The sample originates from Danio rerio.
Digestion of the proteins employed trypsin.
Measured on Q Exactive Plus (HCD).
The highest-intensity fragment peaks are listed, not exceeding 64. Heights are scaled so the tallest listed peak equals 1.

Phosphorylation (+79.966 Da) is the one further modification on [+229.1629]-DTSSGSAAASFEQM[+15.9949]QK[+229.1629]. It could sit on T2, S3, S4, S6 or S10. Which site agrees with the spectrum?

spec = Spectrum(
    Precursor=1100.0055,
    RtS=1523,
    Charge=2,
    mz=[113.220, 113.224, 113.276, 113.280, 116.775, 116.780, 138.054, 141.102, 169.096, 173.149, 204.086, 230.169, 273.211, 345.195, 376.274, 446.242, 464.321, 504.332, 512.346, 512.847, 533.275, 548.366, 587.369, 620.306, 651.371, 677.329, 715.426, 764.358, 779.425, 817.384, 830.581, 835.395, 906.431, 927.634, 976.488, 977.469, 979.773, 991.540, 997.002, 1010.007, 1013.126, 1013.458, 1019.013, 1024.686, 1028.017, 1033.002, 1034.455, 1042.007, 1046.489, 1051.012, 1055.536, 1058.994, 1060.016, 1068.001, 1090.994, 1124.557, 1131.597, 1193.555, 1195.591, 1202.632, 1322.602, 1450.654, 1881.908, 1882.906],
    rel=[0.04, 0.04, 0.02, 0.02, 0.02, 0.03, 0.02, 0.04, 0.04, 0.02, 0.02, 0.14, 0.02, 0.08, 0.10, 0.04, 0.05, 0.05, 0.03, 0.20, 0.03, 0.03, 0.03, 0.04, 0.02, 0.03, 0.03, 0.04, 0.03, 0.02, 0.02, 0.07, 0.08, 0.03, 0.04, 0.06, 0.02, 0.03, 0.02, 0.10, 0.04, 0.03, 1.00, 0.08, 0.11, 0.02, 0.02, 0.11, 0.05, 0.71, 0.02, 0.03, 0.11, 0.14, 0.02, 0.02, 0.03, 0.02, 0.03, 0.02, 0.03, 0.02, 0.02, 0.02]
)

The site is S10: [+229.1629]-DTSSGSAAAS[+79.9663]FEQM[+15.9949]QK[+229.1629]. Compatible with b7 at 835.395, b8 at 906.431 and b9 at 977.469: S10. Not compatible: S6. For b7 at 835.395, b8 at 906.431 and b9 at 977.469, S10 gives a match and placement on S4 gives none. b7 at 835.395, b8 at 906.431 and b9 at 977.469 can be matched with the modification on S10, but not with it on S3.

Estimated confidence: very high, 99%
Labelled peaks: whole tag (230.169); b1 (345.195); y1 (376.274); b2 (446.242); y2 (504.332); b3 (533.275); y3-CH4SO (587.369); b4 (620.306); y3 (651.371); b5 (677.329); y4-CH4SO (715.426); b6 (764.358); y4 (779.425); b7-H2O (817.384); b7 (835.395); b8 (906.431); b9 (977.469); y6-CH4SO (991.540); b10-H3PO4 (1046.489); prec-H3PO4^2 (1051.012); y6 (1055.536); prec-CH4SO^2 (1068.001); prec-H2O^2 (1090.994); y7-H3PO4 (1124.557); b11-H3PO4 (1193.555); y8-H3PO4 (1195.591); b12-H3PO4 (1322.602); b13-H3PO4 (1450.654)